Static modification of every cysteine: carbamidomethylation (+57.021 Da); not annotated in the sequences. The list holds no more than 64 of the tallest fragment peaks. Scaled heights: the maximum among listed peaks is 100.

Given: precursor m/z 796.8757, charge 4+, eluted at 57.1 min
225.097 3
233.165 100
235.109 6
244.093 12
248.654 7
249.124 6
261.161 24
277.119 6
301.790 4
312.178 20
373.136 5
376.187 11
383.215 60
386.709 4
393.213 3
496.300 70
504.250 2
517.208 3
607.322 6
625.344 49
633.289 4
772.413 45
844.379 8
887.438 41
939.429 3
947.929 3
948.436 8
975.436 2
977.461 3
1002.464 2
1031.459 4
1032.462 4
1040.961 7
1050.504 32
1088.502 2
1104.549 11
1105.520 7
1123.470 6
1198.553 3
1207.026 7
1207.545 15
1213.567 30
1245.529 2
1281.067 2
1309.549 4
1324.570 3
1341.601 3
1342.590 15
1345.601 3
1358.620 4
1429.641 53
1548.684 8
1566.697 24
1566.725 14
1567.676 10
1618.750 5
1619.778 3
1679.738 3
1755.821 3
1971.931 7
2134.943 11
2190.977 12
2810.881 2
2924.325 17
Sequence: FLDQETNKQWSQIHSEYYDFEIAHR (high, 99%)
Modified residues: none
Chemical formula: C144H202N38O45
Calculated mass: 3183.4686 Da
Explained intensity: 83%
Bonds covered: 17 of 24
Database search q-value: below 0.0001
Taxon: Sordaria macrospora
Measured neutral mass: 3183.474 Da
Residues the ladder does not order: F1-L2, T6-Q9, S11-I13, H24-R25
Peak annotations: y2 312.178, y3 383.215, y4 496.300, y4²⁺ 248.654, y5 625.344, y6 772.413, y6²⁺ 386.709, y7 887.438, y8 1050.504, y9 1213.567, y10 1342.590, y11 1429.641, y12 1566.697, y15²⁺ 947.929, y23 2924.325, y23³⁺ 975.436, b2 261.161, b3 376.187, b4 504.250, b5 633.289, b9 1104.549, b14 1755.821, b16 1971.931, b19²⁺ 1207.026, y5-H2O 607.322, y12-H2O 1548.684, y15-NH3²⁺ 939.429, y16-NH3²⁺ 1032.462, y17-H2O 2190.977, b16-H2O²⁺ 977.461, a2 233.165, int(HS) 225.097, int(DQ) 244.093, int(FE-CO) 249.124, int(FE) 277.119, int(DQE) 373.136, int(HSEY) 517.208

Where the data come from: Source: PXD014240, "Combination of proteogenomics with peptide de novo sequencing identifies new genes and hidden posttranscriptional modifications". The biological source of the sample is Sordaria macrospora. Experimental condition: strain: R19027 (wild type); genotype: wild type; genome: PRJNA391581; material: mycelium; time: 7 days; medium: BMM liquid medium; method: trypsin digestion, pH 8. The digest was prepared with trypsin.